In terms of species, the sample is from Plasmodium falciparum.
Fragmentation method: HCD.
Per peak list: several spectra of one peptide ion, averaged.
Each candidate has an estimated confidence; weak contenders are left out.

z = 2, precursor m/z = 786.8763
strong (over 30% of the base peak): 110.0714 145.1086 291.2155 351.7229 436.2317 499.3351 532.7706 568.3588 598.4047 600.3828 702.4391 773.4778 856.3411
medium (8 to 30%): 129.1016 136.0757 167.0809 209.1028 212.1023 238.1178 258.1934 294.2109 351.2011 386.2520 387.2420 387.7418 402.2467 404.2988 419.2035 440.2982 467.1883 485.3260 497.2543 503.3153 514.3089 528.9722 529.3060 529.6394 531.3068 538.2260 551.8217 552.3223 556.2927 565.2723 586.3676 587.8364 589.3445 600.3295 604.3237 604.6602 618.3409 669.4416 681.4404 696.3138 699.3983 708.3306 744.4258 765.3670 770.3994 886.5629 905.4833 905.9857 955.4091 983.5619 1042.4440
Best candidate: (+144.10)-LIC(+57.02)SVC(+57.02)MENFR
Probability: 0.99
Modified residues: an iTRAQ 4-plex tag on the N-terminus, carbamidomethylation on C3 and carbamidomethylation on C6; Calculated monoisotopic mass: 1571.7380 Da; Share of listed intensity explained: 21%; From protein: Trophozoite exported protein 1 (TEX1, Q6LFN2); Protein's organism: Plasmodium falciparum; Residues the ladder does not order: I2-C3, N9-R11
Fragment assignments:
| m/z | ion |
|---|---|
| 145.1086 | cleaved tag |
| 258.1934 | b1 |
| 419.2035 | y3-NH3 |
| 436.2317 | y3 |
| 503.3153 | a3 |
| 531.3068 | b3 |
| 565.2723 | y4 |
| 600.3295 | b4-H2O |
| 618.3409 | b4 |
| 696.3138 | y5 |
| 699.3983 | b5-H2O |
| 856.3411 | y6 |
| 955.4091 | y7 |
| 1042.4440 | y8 |